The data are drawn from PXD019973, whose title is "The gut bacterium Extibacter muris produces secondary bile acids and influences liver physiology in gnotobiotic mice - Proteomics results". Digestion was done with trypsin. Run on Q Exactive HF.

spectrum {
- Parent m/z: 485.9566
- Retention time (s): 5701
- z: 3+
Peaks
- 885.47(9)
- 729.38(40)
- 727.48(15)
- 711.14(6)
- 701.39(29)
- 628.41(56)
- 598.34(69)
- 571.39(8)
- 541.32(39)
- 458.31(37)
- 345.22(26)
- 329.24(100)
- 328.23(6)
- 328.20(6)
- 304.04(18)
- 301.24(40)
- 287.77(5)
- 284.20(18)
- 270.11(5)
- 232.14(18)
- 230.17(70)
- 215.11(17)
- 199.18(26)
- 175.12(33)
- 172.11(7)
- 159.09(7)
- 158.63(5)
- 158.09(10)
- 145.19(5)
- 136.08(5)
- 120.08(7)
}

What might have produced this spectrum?
[TMT6plex]-VPDGMVGLIIGR
Confidence: confident

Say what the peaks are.
175.12	y_1
232.14	y_2
345.22	y_3
458.31	y_4
571.39	y_5
628.41	y_6
727.48	y_7
329.24	b_1
541.32	b_3
598.34	b_4
729.38	b_5
885.47	b_7
158.09	y_1-NH3
215.11	y_2-NH3
328.20	y_3-NH3
301.24	a_1
701.39	a_5
270.11	internal-PDG
284.20	internal-GLI
230.17	whole tag

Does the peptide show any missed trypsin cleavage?
Count: 0.

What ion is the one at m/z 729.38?
m/z 729.38 corresponds to b_5, i.e. the first 5 residues (VPDGM), charge 1+.

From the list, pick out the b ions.
b1, b3, b4, b5 and b7.

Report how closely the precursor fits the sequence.
The theoretical value, m/z 485.9567, yields a relative error of -0.2 ppm.